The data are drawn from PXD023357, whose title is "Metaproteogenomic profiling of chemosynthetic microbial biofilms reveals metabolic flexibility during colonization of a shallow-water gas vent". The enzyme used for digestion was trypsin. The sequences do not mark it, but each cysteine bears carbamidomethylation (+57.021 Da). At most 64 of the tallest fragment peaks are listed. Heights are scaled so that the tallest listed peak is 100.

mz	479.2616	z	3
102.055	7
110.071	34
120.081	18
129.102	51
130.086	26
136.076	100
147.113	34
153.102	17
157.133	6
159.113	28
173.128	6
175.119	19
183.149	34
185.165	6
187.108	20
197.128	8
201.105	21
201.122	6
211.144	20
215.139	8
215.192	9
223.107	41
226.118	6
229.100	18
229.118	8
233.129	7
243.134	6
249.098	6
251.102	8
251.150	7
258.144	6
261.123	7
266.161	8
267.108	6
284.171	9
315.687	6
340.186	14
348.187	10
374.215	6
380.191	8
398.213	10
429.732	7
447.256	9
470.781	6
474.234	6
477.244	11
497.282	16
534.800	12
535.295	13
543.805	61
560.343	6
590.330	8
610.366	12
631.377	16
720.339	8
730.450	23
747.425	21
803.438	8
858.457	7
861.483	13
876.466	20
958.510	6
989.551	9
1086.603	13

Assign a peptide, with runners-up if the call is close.
VSYPIEHIVNHK, probability 99%

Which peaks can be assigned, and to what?
y1 147.11; y2 284.17; y3 398.21; y4 497.28; y5 610.37; y6 747.43; y6 2+ 374.22; y7 876.47; y8 989.55; y9 1086.60; y9 2+ 543.81; b2 187.11; y1-H2O 129.10; y1-NH3 130.09; y2-H2O 266.16; y7-H2O 858.46; y7-H2O 2+ 429.73; y9-H2O 2+ 534.80; y9-NH3 2+ 535.30; a2 159.11; internal PI-CO 183.15; internal PI 211.14; internal IE-CO 215.14; internal SY-CO 223.11; internal YP-CO 233.13; internal IE 243.13; internal EH-H2O 249.10; internal SY 251.10; internal HI 251.15; internal YP 261.12; internal EH 267.11; internal PIE 340.19; internal IEH 380.19; internal PIEH 477.24; internal PIEHI 590.33; imm. E 102.06; imm. H 110.07; imm. Y 136.08